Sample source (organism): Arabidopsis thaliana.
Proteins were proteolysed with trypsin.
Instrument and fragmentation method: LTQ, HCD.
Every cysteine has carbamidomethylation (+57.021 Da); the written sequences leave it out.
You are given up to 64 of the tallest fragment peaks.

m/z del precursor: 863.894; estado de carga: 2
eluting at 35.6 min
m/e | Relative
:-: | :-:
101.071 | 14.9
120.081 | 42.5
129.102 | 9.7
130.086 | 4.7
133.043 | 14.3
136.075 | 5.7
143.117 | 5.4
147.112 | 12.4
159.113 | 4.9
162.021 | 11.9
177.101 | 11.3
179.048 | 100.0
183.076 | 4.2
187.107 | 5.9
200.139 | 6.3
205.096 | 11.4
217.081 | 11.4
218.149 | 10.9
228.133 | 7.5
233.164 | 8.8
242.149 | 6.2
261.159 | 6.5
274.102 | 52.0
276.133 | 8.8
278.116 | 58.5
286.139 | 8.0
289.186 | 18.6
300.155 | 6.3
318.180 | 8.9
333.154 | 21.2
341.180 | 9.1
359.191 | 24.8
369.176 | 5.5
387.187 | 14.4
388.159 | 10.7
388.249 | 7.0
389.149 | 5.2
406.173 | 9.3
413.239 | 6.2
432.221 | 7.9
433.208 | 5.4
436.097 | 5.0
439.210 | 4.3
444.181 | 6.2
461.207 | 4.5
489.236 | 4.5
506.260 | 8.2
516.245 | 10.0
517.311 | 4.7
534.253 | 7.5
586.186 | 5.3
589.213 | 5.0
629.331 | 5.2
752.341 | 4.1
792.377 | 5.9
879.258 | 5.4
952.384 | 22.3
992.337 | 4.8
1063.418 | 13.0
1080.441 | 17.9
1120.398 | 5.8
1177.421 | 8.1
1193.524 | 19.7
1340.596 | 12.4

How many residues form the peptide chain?
15 amino acid residues.

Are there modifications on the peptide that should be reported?
Negative.

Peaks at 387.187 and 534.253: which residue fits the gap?
The match is phenylalanine (F): gap 147.066, residue mass 147.068.

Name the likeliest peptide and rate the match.
- TDGLFLQCCDEVAAK (prob. 0.99)

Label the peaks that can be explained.
147.112 y1
218.149 y2
289.186 y3
952.384 y8
1080.441 y9
1193.524 y10
1340.596 y11
217.081 b2
274.102 b3
387.187 b4
534.253 b5
129.102 y1-H2O
130.086 y1-NH3
200.139 y2-H2O
1063.418 y9-NH3
369.176 b4-H2O
516.245 b5-H2O
629.331 b6-H2O
359.191 a4
506.260 a5
242.149 int. VAA
286.139 int. DGL
300.155 int. EVA
318.180 int. GLF
433.208 int. DGLF
436.097 int. CCD
101.071 imm(Q)
120.081 imm(F)
133.043 imm(C(cam))

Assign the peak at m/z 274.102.
The ion observed at m/z 274.102 is b3. It represents the first 3 residues (TDG), charge 1+.